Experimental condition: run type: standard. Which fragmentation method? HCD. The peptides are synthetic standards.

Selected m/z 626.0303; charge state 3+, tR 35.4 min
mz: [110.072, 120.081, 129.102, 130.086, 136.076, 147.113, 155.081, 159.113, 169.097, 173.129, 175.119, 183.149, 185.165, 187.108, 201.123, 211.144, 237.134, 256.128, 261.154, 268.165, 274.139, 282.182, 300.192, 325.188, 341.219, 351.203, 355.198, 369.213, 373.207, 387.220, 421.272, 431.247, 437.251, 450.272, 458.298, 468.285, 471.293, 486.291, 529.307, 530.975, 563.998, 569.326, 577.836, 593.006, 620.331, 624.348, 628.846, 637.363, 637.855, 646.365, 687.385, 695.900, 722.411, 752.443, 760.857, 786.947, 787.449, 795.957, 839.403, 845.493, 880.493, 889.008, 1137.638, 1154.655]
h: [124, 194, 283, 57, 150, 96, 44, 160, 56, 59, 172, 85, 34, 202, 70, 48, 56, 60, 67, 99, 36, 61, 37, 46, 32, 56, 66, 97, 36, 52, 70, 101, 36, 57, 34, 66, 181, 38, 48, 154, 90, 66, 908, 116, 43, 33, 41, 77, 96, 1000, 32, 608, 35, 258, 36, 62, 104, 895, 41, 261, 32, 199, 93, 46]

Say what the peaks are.
* 175.119 = y1 +R
* 421.272 = y7²⁺
* 529.307 = y9²⁺ +SE
* 1154.655 = y10 +P
* 577.836 = y10²⁺
* 646.365 = y11²⁺ +H
* 695.900 = y12²⁺ +V
* 752.443 = y13²⁺ +L
* 795.957 = y14²⁺ +S
* 530.975 = y14³⁺
* 845.493 = y15²⁺ +V
* 563.998 = y15³⁺
* 889.008 = y16²⁺ +S
* 593.006 = y16³⁺
* 187.108 = b2 +VS
* 373.207 = b4 +VS
* 486.291 = b5 +L
* 787.449 = b15²⁺
* 1137.638 = y10-NH3
* 569.326 = y10-NH3²⁺
* 637.363 = y11-H2O²⁺
* 637.855 = y11-NH3²⁺
* 687.385 = y12-NH3²⁺
* 786.947 = y14-H2O²⁺
* 880.493 = y16-NH3²⁺
* 169.097 = b2-H2O
* 268.165 = b3-H2O
* 355.198 = b4-H2O
* 468.285 = b5-H2O
* 159.113 = a2
* 458.298 = a5
* 173.129 = internal-SL-CO
* 201.123 = internal-SL
* 237.134 = internal-VH
* 256.128 = internal-SVS-H2O
* 274.139 = internal-SVS
* 282.182 = internal-VSL-H2O
* 300.192 = internal-VSL
* 341.219 = internal-VLQ
* 437.251 = internal-SLVH
* 110.072 = imm H

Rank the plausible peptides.
* VSVSLVHPSEGIRVLQR [almost certain]